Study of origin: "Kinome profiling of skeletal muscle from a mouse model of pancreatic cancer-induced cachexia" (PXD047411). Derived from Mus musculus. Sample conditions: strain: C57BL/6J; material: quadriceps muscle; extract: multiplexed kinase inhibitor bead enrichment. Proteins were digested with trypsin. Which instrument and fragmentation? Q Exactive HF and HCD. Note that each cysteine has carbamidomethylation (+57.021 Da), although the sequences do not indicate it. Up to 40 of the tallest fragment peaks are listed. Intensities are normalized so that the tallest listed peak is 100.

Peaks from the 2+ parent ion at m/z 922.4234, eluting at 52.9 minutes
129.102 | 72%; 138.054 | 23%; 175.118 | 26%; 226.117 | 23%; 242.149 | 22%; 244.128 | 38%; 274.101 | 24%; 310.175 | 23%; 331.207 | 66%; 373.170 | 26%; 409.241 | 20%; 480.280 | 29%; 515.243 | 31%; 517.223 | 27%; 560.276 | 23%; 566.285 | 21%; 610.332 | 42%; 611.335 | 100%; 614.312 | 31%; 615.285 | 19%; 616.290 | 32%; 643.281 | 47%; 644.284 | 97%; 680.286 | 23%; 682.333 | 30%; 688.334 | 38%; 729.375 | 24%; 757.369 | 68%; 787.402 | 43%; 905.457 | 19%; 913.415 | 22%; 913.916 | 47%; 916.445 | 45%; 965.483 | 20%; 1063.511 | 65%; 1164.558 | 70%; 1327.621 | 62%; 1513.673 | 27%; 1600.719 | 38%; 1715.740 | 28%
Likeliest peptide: KDSGEYTFEVQNDVGR (prob. 99%)
Monoisotopic mass: 1842.8384 Da | Matched intensity: 46% | Species: Mus musculus | Residues whose order the peaks leave open: S3-E5, N12-D13, V14-G15
Fragment assignments: 175.12 = y1, 226.12 = b2-H2O, 244.13 = b2, 274.10 = int. SGE, 331.21 = y3, 517.22 = b5, 560.28 = y5, 680.29 = b6, 688.33 = y6, 787.40 = y7, 913.42 = precursor-H2O²⁺, 913.92 = precursor-NH3²⁺, 916.45 = y8, 1063.51 = y9, 1164.56 = y10, 1327.62 = y11, 1600.72 = y14, 1715.74 = y15